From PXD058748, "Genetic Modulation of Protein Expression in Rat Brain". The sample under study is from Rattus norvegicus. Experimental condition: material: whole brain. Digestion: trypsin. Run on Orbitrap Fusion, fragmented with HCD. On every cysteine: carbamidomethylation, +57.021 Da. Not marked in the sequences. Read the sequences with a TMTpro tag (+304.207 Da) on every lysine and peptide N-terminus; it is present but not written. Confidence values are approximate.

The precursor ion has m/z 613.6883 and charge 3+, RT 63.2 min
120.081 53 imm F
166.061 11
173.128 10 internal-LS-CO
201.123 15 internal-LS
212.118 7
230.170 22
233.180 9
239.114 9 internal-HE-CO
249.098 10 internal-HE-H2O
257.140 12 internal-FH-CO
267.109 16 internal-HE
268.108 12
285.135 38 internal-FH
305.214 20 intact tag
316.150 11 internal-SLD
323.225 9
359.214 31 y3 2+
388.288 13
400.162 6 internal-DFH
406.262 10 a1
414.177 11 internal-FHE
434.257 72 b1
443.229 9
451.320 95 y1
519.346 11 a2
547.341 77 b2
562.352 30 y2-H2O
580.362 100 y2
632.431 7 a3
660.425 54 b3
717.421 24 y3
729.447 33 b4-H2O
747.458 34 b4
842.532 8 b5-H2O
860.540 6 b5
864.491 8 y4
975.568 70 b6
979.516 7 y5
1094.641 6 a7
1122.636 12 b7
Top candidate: ELLSLDFHEK
Match confidence: very high, 99%
Close rivals: none
Calculated mass: 1838.0435 Da
Precursor mass error: -0.2 ppm
Organism: Rattus norvegicus
Precursor neutral mass: 1838.043 Da
Order taken from the database: none